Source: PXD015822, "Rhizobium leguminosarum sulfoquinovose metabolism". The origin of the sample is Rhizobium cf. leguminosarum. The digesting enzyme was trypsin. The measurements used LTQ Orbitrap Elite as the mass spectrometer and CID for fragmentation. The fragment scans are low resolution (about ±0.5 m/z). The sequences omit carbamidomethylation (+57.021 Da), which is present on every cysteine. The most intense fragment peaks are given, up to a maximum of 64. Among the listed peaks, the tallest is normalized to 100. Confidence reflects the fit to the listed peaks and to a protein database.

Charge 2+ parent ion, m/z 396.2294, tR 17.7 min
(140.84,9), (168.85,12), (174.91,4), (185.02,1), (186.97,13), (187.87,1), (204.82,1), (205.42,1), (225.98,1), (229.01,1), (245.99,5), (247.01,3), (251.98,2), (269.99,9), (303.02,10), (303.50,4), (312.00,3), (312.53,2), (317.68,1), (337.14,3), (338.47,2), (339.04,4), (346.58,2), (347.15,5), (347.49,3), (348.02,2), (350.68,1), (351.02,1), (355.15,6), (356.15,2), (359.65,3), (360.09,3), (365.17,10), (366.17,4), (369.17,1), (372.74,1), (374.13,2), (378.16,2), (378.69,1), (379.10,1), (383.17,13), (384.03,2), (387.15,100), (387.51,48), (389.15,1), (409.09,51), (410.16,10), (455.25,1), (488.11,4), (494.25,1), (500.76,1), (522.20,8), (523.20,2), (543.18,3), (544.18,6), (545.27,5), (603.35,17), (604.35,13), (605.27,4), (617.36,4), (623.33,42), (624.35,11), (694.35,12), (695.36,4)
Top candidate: PATLPHR
Chance of being right: 99%
Formula: C35H58N12O9
Matched intensity: 64%
Cleavages seen: 6 of 6
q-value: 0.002
Observed mass: 790.444 Da
Order taken from the database: none
Peak labels:
174.91  y1
312.00  y2
409.09  y3
522.20  y4
623.33  y5
694.35  y6
168.85  b2
269.99  b3
383.17  b4
617.36  b6
303.02  y5-H2O++
365.17  b4-H2O
140.84  a2
355.15  a4
387.15  precursor-H2O++
366.17  b4-H2O isotope
384.03  b4 isotope
410.16  y3 isotope
523.20  y4 isotope
624.35  y5 isotope
695.36  y6 isotope